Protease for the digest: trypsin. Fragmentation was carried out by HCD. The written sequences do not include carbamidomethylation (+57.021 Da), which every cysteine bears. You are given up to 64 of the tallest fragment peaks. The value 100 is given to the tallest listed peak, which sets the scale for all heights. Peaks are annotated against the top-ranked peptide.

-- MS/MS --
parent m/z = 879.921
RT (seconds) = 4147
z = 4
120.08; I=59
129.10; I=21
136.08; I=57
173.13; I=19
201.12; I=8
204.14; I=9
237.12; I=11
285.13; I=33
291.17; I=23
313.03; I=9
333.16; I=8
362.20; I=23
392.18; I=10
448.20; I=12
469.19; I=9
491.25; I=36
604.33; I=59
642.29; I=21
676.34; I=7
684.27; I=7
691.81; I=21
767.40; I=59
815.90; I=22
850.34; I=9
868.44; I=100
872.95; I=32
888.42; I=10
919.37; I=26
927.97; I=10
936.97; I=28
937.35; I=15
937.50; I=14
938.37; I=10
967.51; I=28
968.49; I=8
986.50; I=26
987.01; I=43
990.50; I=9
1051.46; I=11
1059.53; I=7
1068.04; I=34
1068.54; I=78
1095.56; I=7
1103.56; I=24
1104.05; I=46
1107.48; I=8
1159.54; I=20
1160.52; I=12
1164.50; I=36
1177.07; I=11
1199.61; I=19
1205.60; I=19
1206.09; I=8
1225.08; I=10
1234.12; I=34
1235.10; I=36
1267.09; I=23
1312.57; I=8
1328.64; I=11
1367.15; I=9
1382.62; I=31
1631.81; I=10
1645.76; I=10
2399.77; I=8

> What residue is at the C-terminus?
K (lysine).

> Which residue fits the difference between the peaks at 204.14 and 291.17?
A residue mass of 87.03, that of serine (S), matches the observed gap of 87.03.

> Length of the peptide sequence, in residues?
32 residues in total.

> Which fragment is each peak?
204.14 y2 +GK; 291.17 y3 +S; 362.20 y4 +A; 491.25 y5 +E; 604.33 y6 +I; 767.40 y7 +Y; 868.44 y8 +T; 967.51 y9 +V; 1199.61 y11 +MT; 1328.64 y12 +E; 815.90 y15²⁺ +SSK; 936.97 y17²⁺ +EI; 986.50 y18²⁺ +V; 1068.04 y19²⁺ +Y; 1103.56 y20²⁺ +A; 1177.07 y21²⁺ +F; 1205.60 y22²⁺ +G; 1234.12 y23²⁺ +G; 285.13 b2 +FH; 448.20 b3 +Y; 850.34 b7; 469.19 b8²⁺ +S; 1107.48 b10 +LG; 1164.50 b11 +G; 1382.62 b13 +FA; 691.81 b13²⁺; 1159.54 b21²⁺; 1225.08 b22²⁺ +M; 129.10 y1-H2O; 237.12 y5-H2O²⁺; 927.97 y17-H2O²⁺; 1059.53 y19-NH3²⁺; 919.37 b8-H2O; 173.13 internal-SL-CO; 201.12 internal-SL; 333.16 internal-GGFA; 392.18 internal-YVE; 120.08 immonium F; 136.08 immonium Y; 1068.54 y19²⁺ iso1; 1104.05 y20²⁺ iso1

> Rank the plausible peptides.
FHYGTEDSLGGFAYVEISSKEMTVTYIEASGK - 0.99

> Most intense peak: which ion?
The signal at m/z 868.44 corresponds to y8, namely the last 8 residues (TYIEASGK), charge 1+.

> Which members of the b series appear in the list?
b2, b3, b7, b8, b10, b11, b13, b21 and b22.

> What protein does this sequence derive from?
Tartrate-resistant acid phosphatase type 5 (ACP5, P13686), residues 281 to 312.

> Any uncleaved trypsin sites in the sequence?
1, on the C-terminal side of K20.